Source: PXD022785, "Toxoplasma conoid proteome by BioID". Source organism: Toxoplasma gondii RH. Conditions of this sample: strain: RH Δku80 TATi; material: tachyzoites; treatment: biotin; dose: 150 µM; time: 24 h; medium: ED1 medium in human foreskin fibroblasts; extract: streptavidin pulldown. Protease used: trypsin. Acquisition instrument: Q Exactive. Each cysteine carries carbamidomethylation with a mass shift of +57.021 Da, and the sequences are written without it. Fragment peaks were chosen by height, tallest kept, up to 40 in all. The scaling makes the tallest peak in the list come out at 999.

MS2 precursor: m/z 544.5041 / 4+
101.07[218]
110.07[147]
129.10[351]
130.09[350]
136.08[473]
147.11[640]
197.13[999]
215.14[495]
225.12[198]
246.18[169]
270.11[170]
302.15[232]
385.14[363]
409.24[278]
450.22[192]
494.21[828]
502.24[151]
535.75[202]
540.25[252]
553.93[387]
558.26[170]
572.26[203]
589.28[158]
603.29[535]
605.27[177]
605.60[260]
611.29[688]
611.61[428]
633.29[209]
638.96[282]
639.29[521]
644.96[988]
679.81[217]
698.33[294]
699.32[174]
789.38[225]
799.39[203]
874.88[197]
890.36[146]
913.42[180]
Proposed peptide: ELTGDHKENHTNTSSDYVK
Confidence: 99%
Lower-ranked matches: none close
PTMs: none
Calculated monoisotopic mass: 2173.9876 Da
Explained intensity: 52%
Bonds covered: 10 of 18
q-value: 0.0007
Protein's organism: Toxoplasma gondii
Measured neutral mass: 2173.987 Da
Residues the ladder does not order: E1-L2, T3-D5, H6-E8, N9-T11, S15-D16
Ion assignments:
* 147.11 = y1 +K
* 246.18 = y2 +V
* 409.24 = y3 +Y
* 611.29 = y5 +SD
* 698.33 = y6 +S
* 799.39 = y7 +T
* 913.42 = y8 +N
* 633.29 = y11++ +NHT
* 553.93 = y14+++ +HKE
* 644.96 = y17+++ +TGD
* 129.10 = y1-H2O
* 130.09 = y1-NH3
* 225.12 = b2-H2O
* 572.26 = b10-H2O++
* 679.81 = b12-H2O++
* 874.88 = b16-H2O++
* 215.14 = a2
* 540.25 = parent-NH3++++
* 110.07 = immonium H
* 136.08 = immonium Y